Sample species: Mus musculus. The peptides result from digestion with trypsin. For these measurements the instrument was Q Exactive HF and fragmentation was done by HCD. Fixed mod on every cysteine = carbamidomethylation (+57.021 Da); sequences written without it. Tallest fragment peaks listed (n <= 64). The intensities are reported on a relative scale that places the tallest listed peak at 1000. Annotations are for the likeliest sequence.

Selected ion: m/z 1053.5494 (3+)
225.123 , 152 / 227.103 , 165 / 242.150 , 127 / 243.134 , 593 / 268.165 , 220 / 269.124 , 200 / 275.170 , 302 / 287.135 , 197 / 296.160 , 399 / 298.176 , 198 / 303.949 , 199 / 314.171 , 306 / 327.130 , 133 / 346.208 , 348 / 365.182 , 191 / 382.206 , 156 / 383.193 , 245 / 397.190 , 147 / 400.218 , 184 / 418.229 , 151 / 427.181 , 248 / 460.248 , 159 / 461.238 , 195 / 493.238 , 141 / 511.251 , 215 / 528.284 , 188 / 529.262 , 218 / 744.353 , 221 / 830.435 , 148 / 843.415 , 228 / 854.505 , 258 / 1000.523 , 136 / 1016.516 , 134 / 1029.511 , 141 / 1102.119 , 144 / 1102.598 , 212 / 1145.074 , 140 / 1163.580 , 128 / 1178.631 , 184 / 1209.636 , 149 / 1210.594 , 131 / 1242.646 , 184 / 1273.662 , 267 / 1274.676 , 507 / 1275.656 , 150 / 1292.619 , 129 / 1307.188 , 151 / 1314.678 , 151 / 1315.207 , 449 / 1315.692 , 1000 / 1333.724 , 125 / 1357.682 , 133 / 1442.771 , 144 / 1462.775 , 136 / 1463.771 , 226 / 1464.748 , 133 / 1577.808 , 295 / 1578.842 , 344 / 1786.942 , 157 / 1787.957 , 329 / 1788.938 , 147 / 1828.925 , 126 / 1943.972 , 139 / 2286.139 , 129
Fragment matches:
275.170 y2
346.208 y3
461.238 y4
1274.676 y11
1787.957 y17
1102.598 y21 2+
1209.636 y23 2+
1315.692 y25 2+
243.134 b2
314.171 b3
529.262 b5
1307.188 y25-NH3 2+
225.123 b2-H2O
296.160 b3-H2O
383.193 b4-H2O
511.251 b5-H2O
269.124 int(ASQ-H2O)
287.135 int(ASQ)
400.218 int(LASQ)
427.181 int(PDVD)
Top hit: ELASQPDVDGFLVGGASLKPEFVDIIN[+0.9840]AKQ
How sure: medium, 80%
Also possible: none of these (very low, 20%)